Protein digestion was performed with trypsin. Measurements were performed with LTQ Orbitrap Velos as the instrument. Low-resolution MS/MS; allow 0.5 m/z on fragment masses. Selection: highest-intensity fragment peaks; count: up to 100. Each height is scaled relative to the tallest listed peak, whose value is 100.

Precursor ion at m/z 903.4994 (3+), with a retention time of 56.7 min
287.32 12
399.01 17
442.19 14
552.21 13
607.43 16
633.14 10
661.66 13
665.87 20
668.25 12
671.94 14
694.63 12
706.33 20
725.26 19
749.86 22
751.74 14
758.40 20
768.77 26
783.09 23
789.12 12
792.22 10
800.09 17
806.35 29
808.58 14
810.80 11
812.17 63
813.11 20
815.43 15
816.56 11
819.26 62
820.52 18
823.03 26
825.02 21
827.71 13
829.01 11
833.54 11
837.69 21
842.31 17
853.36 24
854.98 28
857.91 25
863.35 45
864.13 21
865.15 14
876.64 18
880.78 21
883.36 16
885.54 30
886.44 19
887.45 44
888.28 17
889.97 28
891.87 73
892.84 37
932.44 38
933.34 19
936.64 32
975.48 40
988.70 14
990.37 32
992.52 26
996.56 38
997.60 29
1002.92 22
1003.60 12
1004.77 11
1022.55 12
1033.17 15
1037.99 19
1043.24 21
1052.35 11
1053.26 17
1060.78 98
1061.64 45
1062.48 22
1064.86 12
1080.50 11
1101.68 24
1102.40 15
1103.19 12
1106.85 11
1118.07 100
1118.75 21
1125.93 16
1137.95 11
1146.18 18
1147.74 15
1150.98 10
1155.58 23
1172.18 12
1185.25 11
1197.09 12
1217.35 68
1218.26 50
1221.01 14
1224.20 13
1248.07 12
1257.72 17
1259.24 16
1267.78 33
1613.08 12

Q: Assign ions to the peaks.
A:
y6: 706.33
y7: 819.26
y8: 932.44
y11^2: 661.66
y12^2: 725.26
y14^2: 863.35
y16^2: 996.56
y18^2: 1118.07
y20^2: 1217.35
y20^3: 812.17
b11^2: 694.63
b13^2: 825.02
b18^2: 1101.68
b21^2: 1267.78
b15-H2O^2: 936.64
y9 or y17^2: 1060.78
y8 isotope: 933.34

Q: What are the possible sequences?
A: FQAKLEHEYIQNFKILQAGFKR
Confidence in the match: secure
Other candidates: -